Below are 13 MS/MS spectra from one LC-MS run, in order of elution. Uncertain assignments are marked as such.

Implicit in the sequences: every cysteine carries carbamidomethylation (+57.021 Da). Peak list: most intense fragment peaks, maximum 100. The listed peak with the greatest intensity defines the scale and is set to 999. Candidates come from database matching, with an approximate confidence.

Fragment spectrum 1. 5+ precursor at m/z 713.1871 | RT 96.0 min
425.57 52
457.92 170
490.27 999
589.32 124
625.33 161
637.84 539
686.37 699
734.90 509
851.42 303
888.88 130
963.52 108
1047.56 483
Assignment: ERPLEPEPEVVKKPEPAPAPPPPPEPEVRPTR (0.60)
Matched peaks:
  589.32 y10++
  637.84 y11++
  425.57 y11+++
  686.37 y12++
  457.92 y12+++
  734.90 y13++
  490.27 y13+++
  625.33 b5
  851.42 b7
  963.52 b17++
  1047.56 b19++

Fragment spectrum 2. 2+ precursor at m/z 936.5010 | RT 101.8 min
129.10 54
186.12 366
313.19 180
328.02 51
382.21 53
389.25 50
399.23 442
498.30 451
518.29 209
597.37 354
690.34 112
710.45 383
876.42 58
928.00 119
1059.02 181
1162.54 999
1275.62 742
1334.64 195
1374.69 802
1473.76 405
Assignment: GKNVVVLGTQWGDEGKGK (0.99)
Chemical formula: C82H134N24O26
Calculated mass: 1870.9901 Da
Stretches of unproven order: G1-K2, N3-V4, G8-Q10, G12-D13, G15-K18
Matched peaks:
  389.25 y4
  518.29 y5
  690.34 y7
  876.42 y8
  1162.54 y11
  1275.62 y12
  1374.69 y13
  1473.76 y14
  186.12 b2
  399.23 b4
  498.30 b5
  597.37 b6
  710.45 b7
  129.10 y1-H2O
  382.21 b4-NH3
  313.19 internal NVV

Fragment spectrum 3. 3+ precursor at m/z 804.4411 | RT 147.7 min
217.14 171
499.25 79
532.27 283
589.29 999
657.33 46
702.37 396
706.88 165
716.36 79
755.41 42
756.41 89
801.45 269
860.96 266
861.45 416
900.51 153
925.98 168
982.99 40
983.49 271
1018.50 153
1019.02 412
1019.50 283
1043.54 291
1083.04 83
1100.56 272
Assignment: AVDNVTTQVAKGEVVVVLGPSGSGK (0.90)
Chemical formula: C104H179N29O36
Calculated mass: 2410.3068 Da
Stretches of unproven order: A1-V5, T6-E13, P20-K25
Matched peaks:
  532.27 y6
  589.29 y7
  702.37 y8
  801.45 y9
  900.51 y10
  499.25 b5
  657.33 b13++
  706.88 b14++
  756.41 b15++

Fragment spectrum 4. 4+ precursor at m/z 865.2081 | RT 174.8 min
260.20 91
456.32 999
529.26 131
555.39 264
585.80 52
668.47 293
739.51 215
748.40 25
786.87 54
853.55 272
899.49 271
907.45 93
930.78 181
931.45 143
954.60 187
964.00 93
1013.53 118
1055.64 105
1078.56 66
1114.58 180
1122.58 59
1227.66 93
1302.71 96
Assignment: NIVHGINHGDITADDKIISAASCTTNAIVPVLK (0.80); NIVHGINHGEISADDKIISAASCTTNAIVPVLK (0.05)
More than one peptide fits the precursor and some of the fragments.
Matched peaks (first sequence):
  260.20 y2
  456.32 y4
  555.39 y5
  668.47 y6
  739.51 y7
  853.55 y8
  954.60 y9
  1055.64 y10
  1302.71 y12
  748.40 b7
  529.26 b10++
  585.80 b11++
  786.87 b15++
  907.45 b17++
  964.00 b18++
  1078.56 b21++
  930.78 b27+++

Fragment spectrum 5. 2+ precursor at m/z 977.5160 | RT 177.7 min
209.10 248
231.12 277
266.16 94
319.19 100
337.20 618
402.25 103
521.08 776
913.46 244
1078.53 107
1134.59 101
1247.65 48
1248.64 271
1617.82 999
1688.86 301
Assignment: KHAPCIIFIDEIDAVGR (0.90)
Chemical formula: C87H140N24O25S
Calculated mass: 1953.0142 Da
Stretches of unproven order: P4-I6, F8-D13, A14-R17
Matched peaks:
  402.25 y4
  1134.59 y10
  1247.65 y11
  1617.82 y14
  1688.86 y15
  913.46 y16++
  266.16 b2
  337.20 b3
  319.19 b3-H2O
  209.10 internal HA

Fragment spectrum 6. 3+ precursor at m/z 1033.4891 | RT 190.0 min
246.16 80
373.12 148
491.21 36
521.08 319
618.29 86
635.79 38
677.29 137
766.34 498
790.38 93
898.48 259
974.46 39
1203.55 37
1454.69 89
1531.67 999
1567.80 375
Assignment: KGQTPWSLPCDIALPCATQNELGAEDAR (0.90)
Chemical formula: C131H208N38O45S2
Calculated mass: 3097.4597 Da
Stretches of unproven order: K1-L8, P9-D11, I12-A13, P15-A17, T18-Q19, N20-L22, G23-D26, A27-R28
Matched peaks:
  246.16 y2
  618.29 y6
  974.46 y9
  1203.55 y11
  1531.67 y14
  766.34 y14++
  898.48 b8
  635.79 b11++
  1454.69 b13
  1567.80 b14
  373.12 internal PCD

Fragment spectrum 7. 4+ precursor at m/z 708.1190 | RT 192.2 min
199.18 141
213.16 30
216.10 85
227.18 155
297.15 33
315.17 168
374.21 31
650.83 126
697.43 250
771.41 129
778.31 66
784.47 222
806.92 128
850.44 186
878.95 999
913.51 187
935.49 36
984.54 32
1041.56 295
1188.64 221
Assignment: NTVIVMTSNLGSAQIQELVGDREAQR (0.90)
Chemical formula: C117H201N37O42S
Calculated mass: 2828.4451 Da
Stretches of unproven order: N1-T2, I4-N9, Q14-I15, Q16-R26
Matched peaks:
  650.83 y11++
  771.41 y13++
  806.92 y14++
  850.44 y15++
  878.95 y16++
  935.49 y17++
  216.10 b2
  315.17 b3
  297.15 b3-H2O
  213.16 internal VI
Looks chimeric with: LLFGAESPLLAAGR [z=2] - b2 227.18, y7 697.43, y8 784.47, y9 913.51, y10 984.54, y11 1041.56, y12 1188.64

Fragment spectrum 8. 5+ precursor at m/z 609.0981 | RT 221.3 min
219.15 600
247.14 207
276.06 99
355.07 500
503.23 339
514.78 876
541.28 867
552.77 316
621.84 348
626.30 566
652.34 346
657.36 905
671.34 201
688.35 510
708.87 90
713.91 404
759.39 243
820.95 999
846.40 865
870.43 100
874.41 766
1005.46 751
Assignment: KNADELAQKYAALCDVFVMDAFGTAHR (0.90)
Chemical formula: C133H205N37O41S2
Calculated mass: 3040.4535 Da
Stretches of unproven order: K1-L6, A7-Q8, K9-A12, C14-D15, G23-R27
Matched peaks:
  541.28 y5
  688.35 y6
  759.39 y7
  874.41 y8
  1005.46 y9
  503.23 y9++
  552.77 y10++
  626.30 y11++
  671.34 b6
  870.43 b8
  652.34 b12++
  708.87 b13++
  846.40 b15++
  219.15 internal VF-CO
  247.14 internal VF
  276.06 internal CD

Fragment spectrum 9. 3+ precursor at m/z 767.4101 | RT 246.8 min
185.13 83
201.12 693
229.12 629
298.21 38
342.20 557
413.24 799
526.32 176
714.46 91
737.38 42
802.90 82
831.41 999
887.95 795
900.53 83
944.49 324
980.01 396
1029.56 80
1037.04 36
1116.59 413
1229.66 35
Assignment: DIIAILGMDELSEADKQLVAR (0.99)
Chemical formula: C99H170N26O34S
Calculated mass: 2299.2093 Da
Stretches of unproven order: D1-I2, D9-L11, A14-D15, K16-R21
Matched peaks:
  714.46 y6
  900.53 y8
  1029.56 y9
  1116.59 y10
  737.38 y13++
  802.90 y14++
  831.41 y15++
  887.95 y16++
  944.49 y17++
  980.01 y18++
  229.12 b2
  342.20 b3
  413.24 b4
  526.32 b5
  201.12 a2
  185.13 internal IA
  298.21 internal IIA

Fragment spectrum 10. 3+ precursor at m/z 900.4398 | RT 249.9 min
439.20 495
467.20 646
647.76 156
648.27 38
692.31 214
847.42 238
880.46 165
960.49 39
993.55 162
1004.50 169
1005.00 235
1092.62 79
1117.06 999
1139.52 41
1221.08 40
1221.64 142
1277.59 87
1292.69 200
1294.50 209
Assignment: ANSGHPGAPMGMADIAEVLWRDYLK (0.90)
Chemical formula: C119H183N33O35S2
Calculated mass: 2698.2996 Da
Stretches of unproven order: A1-H5, P6-A8, P9-D14, W20-K25
Matched peaks:
  880.46 y6
  993.55 y7
  1092.62 y8
  1221.64 y9
  1292.69 y10
  1004.50 y17++
  1117.06 y20++
  467.20 b5
  692.31 b8
  1294.50 b14
  647.76 b14++
  439.20 a5
  1005.00 y17++ isotope

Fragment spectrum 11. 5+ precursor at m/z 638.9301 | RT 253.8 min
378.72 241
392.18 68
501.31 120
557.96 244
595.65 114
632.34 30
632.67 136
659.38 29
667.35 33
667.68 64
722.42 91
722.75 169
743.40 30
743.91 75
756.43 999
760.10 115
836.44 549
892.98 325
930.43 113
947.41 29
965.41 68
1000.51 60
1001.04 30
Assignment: SLEQNYTEILSQIGEDVSREGLLDTPKR (0.30); SLEQNYTEILSQLGEDVSREGLLDTPKR (0.30)
Leucine and isoleucine cannot be told apart here.
Matched peaks (first sequence):
  501.31 y4
  743.40 y13++
  836.44 y15++
  557.96 y15+++
  892.98 y16++
  595.65 y16+++
  1000.51 y18++
  667.35 y18+++
  965.41 b8
  947.41 b8-H2O
  667.68 y18+++ isotope

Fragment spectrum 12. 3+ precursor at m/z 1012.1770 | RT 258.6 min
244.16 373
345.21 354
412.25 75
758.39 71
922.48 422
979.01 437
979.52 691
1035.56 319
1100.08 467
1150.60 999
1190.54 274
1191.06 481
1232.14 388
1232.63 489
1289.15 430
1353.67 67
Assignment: SLEQNYTEILSQIGEDVSREGLLDTPK (0.45); SLEQNYTEILSQLGEDVSREGLLDTPK (0.45)
Leucine and isoleucine cannot be told apart here.
Matched peaks (first sequence):
  244.16 y2
  345.21 y3
  758.39 y14++
  922.48 y17++
  979.01 y18++
  1035.56 y19++
  1100.08 y20++
  1150.60 y21++
  1232.14 y22++
  1289.15 y23++
  979.52 y18++ isotope

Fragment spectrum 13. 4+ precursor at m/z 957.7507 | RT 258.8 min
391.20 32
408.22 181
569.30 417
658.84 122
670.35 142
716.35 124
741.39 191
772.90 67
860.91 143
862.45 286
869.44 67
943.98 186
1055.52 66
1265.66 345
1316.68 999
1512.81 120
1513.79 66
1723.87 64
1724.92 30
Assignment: VGAYLFVDMAHVAGLVAAGVYPNPVPFADVVTTTTHK (0.60)
Matched peaks:
  1316.68 y12
  658.84 y12++
  1512.81 y14
  1723.87 y16
  862.45 y16++
  943.98 y17++
  391.20 b4
  716.35 b14++
  772.90 b15++
  569.30 y5-H2O
  670.35 y6-H2O
  1055.52 y10-NH3
  408.22 internal PNPV

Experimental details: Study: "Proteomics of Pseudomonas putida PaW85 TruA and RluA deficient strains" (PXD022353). The sample was obtained from Pseudomonas putida KT2440. Sample conditions: strain: PaW85 (KT2440 isogenic); material: whole cells; genotype: wild type; medium: M9 glucose + casamino acids; time: mid-log phase. For digestion, trypsin was used. The instrument was LTQ Orbitrap XL.